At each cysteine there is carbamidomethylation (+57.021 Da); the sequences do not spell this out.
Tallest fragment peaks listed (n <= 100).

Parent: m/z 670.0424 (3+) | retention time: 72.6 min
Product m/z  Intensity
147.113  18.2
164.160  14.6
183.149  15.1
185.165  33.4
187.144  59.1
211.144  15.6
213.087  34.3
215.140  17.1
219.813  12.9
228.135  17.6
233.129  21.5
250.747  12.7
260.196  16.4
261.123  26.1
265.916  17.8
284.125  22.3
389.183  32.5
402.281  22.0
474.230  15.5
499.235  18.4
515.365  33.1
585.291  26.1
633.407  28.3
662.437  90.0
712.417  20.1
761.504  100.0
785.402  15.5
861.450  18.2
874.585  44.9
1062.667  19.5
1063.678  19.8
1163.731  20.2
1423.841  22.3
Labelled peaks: {"147.11": "y(1)", "402.28": "y(3)", "515.37": "y(4)", "662.44": "y(5)", "761.50": "y(6)", "874.59": "y(7)", "1062.67": "y(9)", "1423.84": "y(12)", "712.42": "y(12)++", "211.14": "b(2)", "585.29": "b(6)", "183.15": "a(2)", "187.14": "int. TI-CO", "213.09": "int. PD", "215.14": "int. TI", "233.13": "int. PY-CO", "261.12": "int. PY", "284.13": "int. PDA", "1063.68": "y(9) isotope"}
Possible peptides:
- LPDASTPYTSTIVFLVRK	0.99
Share of listed intensity explained: 70%
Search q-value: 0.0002

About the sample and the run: The peptides come from proteins digested with trypsin. Instrument used: Q Exactive. Fragmentation used: HCD.